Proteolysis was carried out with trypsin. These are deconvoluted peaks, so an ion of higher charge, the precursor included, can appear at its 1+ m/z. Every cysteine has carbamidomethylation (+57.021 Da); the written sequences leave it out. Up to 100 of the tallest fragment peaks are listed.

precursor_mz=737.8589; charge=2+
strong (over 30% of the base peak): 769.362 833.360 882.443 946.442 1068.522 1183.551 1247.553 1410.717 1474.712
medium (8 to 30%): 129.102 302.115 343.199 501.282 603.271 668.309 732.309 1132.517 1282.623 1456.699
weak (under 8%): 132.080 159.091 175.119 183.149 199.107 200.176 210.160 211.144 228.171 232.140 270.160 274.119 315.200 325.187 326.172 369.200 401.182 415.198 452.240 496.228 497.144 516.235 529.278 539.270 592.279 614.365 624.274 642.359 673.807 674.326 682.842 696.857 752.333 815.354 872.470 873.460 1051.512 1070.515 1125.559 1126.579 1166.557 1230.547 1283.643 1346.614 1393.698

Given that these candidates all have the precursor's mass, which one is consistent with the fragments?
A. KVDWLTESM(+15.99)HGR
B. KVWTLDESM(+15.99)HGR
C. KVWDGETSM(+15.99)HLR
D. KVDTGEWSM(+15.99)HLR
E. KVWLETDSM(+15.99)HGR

Chosen: A (KVDWLTESM(+15.99)HGR). b and y ions that find a matching peak: 17 for A, 11 for B, 8 for C, 9 for D and 10 for E.

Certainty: near certain
Fragment matches: y1 = 175.119, y2 = 232.140, y3 = 369.200, y4 = 516.235, y5 = 603.271, y6 = 732.309, y7 = 833.360, y8 = 946.442, y9 = 1132.517, y10 = 1247.553, y10^2 = 624.274, y11 = 1346.614, y11^2 = 673.807, b2 = 228.171, b3 = 343.199, b4 = 529.278, b5 = 642.359, y4-CH4SO = 452.240, y5-CH4SO = 539.270, y6-CH4SO = 668.309, y7-CH4SO = 769.362, y7-H2O = 815.354, y8-CH4SO = 882.443, y9-CH4SO = 1068.522, y10-CH4SO = 1183.551, y10-CH4SO^2 = 592.279, y11-CH4SO = 1282.623, b2-H2O = 210.160, b2-NH3 = 211.144, b3-H2O = 325.187, b3-NH3 = 326.172, a2 = 200.176, a3 = 315.200, a4 = 501.282, a5 = 614.365, p = 1474.712, int(VDW) = 401.182, int(DWL) = 415.198, imm W = 159.091